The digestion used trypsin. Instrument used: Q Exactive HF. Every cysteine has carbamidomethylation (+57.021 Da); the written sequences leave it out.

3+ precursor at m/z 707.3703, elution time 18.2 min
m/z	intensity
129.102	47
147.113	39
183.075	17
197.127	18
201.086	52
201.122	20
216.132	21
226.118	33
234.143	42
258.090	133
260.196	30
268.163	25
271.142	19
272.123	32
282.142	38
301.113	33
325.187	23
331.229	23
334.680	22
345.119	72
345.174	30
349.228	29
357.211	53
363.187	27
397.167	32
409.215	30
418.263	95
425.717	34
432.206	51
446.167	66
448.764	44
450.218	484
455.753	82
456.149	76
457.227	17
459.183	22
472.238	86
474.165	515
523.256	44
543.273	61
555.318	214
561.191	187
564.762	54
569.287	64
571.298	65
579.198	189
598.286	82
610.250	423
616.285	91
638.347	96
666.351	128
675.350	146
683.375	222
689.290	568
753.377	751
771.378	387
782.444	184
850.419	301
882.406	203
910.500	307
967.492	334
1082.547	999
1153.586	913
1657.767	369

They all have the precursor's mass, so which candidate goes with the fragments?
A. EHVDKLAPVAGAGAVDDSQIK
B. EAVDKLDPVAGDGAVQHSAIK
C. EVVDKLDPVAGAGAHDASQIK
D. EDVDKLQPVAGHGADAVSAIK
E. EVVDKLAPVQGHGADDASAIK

B, sequence EAVDKLDPVAGDGAVQHSAIK. The b and y ions that match come to 2 for A, 16 for B, 3 for C, 4 for D and 5 for E.

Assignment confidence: 99%
Annotated peaks:
mz,ion
129.102,y(1)-H2O
147.113,y(1)
183.075,b(2)-H2O
197.127,internal PV
201.086,b(2)
201.122,y(4)-NH3++
260.196,y(2)
268.163,internal PVA
282.142,b(3)-H2O
301.113,internal AGDG
331.229,y(3)
357.211,internal DKL
397.167,b(4)-H2O
409.215,internal HSAI
418.263,y(4)
425.717,b(8)-H2O++
455.753,y(9)++
472.238,internal DKLD
543.273,b(5)
555.318,y(5)
638.347,b(6)-H2O
666.351,y(6)-NH3
675.350,y(14)++
683.375,y(6)
753.377,b(7)-H2O
771.378,b(7)
782.444,y(7)
850.419,b(8)-H2O
910.500,y(9)
967.492,b(9)
1082.547,y(11)
1153.586,y(12)